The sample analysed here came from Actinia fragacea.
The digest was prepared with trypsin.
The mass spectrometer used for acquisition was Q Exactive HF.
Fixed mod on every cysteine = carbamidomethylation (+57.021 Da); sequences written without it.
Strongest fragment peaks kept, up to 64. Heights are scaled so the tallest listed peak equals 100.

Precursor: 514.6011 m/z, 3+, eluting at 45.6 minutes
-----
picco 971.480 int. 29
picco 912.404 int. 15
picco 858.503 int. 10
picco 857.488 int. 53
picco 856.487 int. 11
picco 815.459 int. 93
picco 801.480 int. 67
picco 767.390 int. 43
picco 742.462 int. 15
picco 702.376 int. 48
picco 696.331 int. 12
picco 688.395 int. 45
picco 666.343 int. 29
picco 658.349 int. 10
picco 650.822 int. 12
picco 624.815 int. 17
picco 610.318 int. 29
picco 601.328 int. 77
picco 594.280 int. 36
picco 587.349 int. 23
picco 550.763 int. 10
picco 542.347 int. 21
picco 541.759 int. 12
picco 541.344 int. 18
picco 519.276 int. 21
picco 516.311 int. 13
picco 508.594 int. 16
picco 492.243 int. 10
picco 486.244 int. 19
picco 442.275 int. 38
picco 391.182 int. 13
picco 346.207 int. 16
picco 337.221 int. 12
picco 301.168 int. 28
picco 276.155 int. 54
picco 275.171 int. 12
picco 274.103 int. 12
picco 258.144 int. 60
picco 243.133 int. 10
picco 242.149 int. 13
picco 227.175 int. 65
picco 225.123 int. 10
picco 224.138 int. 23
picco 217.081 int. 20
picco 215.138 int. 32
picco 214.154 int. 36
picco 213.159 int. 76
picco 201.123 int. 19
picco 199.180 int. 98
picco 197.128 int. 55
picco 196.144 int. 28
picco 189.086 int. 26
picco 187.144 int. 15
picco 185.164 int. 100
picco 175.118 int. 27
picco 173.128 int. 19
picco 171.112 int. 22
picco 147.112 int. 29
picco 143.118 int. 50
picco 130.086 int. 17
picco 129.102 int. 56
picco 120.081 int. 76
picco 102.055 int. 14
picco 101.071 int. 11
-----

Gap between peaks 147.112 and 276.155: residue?
The interval measures 129.043 and matches glutamate (E), residue mass 129.043.

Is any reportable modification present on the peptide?
Nope.

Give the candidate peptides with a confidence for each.
* QLLSEGFTFKDEK	0.99

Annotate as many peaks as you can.
101.071 a1
102.055 immonium E
120.081 immonium F
129.102 y1-H2O
130.086 y1-NH3
147.112 y1
214.154 a2
224.138 b2-H2O
225.123 b2-NH3
242.149 b2
258.144 y2-H2O
274.103 internal SEG
276.155 y2
337.221 b3-H2O
391.182 y3
486.244 y8++
492.243 internal TFKD
508.594 precursor-H2O+++
519.276 y4
541.759 y9-H2O++
550.763 y9++
594.280 y10++
610.318 b6-H2O
624.815 b11-H2O++
650.822 y11++
666.343 y5
767.390 y6
971.480 y8

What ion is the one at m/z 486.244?
The annotation at m/z 486.244 is y8++, which stands for the last 8 residues (GFTFKDEK), charge 2+.

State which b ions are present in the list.
b2.